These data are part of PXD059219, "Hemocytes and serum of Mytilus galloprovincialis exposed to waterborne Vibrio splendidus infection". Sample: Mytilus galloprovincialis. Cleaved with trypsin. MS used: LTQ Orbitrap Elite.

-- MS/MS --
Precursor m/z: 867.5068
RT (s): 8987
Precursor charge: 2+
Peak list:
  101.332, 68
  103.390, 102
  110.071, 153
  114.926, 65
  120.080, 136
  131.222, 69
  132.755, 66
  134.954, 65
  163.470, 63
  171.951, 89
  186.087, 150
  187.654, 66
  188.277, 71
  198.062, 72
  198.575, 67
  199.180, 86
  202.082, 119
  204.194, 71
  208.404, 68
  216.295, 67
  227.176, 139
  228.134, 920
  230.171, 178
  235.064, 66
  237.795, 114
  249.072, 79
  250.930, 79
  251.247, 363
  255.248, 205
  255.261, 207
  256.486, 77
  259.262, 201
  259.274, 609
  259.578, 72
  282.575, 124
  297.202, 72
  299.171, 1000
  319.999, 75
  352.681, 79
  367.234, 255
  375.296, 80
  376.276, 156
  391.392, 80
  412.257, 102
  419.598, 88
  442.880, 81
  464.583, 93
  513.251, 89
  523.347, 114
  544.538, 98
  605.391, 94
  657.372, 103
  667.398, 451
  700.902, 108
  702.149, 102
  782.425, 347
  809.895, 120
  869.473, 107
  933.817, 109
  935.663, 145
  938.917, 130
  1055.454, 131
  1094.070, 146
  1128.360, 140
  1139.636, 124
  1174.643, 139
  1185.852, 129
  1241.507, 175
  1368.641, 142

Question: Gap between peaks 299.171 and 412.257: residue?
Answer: The observed gap, 113.086, agrees with the residue mass of leucine or isoleucine (L/I), 113.084.

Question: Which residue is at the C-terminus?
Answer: K, lysine.

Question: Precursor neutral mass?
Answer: By the relation M = (m/z − 1.00728) × 2, M is 1732.999 Da.

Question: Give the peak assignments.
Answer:
376.28 y1
523.35 y2
667.40 y4
782.43 y5
228.13 b2
299.17 b3
412.26 b4
120.08 imm. F
230.17 intact tag

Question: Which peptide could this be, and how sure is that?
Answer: {"LNAIILSNIDGSFK[TMT6plex]": "99%"}

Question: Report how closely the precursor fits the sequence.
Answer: m/z (calc) = 867.5036; error = +3.7 ppm.